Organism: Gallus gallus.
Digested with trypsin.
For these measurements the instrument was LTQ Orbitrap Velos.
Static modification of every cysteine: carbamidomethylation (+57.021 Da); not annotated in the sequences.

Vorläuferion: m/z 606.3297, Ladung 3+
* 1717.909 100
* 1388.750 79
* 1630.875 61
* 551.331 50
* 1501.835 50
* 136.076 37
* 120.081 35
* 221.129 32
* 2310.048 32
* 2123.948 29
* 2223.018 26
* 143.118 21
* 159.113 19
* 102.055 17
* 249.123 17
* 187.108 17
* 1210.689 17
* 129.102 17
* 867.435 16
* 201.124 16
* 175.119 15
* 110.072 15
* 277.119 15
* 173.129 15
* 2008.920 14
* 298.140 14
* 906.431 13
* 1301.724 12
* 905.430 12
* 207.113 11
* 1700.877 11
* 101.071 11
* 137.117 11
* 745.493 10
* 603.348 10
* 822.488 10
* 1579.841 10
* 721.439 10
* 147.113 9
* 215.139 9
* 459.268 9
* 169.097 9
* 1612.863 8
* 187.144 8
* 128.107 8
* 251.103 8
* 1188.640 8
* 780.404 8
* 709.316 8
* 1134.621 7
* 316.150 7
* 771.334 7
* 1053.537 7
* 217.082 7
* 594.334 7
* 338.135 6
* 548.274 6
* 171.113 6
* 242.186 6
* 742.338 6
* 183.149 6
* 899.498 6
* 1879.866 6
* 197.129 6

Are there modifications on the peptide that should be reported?
The answer is no.

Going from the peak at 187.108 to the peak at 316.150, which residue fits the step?
The match is glutamate (E): gap 129.042, residue mass 129.043.

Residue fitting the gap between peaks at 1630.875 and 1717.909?
The residue matching the gap of 87.034 is serine (S), residue mass 87.032.

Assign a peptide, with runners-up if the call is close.
VSEISLNRDTVSEVLR
P(correct): 99%

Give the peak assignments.
102.055 is immonium E, 159.113 is a2+, 169.097 is b2-H2O+, 175.119 is y1+, 187.108 is b2+, 298.140 is b3-H2O+, 316.150 is b3+, 603.348 is y5+, 899.498 is b8+, 1188.640 is y10+, 1301.724 is y11+, 1388.750 is y12+, 1501.835 is y13+, 1612.863 is y14-H2O+, 1630.875 is y14+, 1700.877 is y15-NH3+, 1717.909 is y15+

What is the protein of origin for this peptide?
Bromodomain adjacent to zinc finger domain 2A (BAZ2A, A0A8V1A3T5), residues 861 to 876.